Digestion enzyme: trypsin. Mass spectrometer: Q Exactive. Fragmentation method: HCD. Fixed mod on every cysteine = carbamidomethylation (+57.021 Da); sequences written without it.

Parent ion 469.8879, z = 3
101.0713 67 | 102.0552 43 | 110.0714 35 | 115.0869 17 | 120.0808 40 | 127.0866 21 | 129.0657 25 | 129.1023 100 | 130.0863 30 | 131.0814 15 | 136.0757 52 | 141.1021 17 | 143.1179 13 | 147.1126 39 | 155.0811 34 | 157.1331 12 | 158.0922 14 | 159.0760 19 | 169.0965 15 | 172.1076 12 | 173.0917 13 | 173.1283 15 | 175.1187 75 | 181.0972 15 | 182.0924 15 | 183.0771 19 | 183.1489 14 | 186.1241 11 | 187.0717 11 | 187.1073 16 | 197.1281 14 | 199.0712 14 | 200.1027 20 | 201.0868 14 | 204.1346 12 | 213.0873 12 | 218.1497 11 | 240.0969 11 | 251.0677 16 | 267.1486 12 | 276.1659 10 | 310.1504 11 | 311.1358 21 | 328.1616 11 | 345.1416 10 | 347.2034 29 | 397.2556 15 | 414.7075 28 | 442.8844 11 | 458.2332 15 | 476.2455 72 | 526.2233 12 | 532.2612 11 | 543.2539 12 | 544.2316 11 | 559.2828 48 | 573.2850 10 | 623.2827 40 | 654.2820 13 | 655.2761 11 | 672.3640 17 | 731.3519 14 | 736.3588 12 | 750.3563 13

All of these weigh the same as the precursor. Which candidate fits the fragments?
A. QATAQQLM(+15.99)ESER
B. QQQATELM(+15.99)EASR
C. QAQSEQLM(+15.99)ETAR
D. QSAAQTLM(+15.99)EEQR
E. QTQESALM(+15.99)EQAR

The answer is C, QAQSEQLM(+15.99)ETAR. Ion matches (b and y): 2 for A, 1 for B, 8 for C, 1 for D and 1 for E.

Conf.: 0.99
Peak identities:
175.1187: y1
476.2455: y4
101.0713: a1
559.2828: y5-64
102.0552: imm. E
623.2827: y5
347.2034: y3
311.1358: b3-17
200.1027: b2
183.0771: b2-17
672.3640: y6-64
182.0924: b2-18
458.2332: y4-18
158.0922: y1-17
654.2820: b6-18
526.2233: b5-18
736.3588: y6
172.1076: a2
310.1504: b3-18
328.1616: b3
544.2316: b5
345.1416: int(QSE)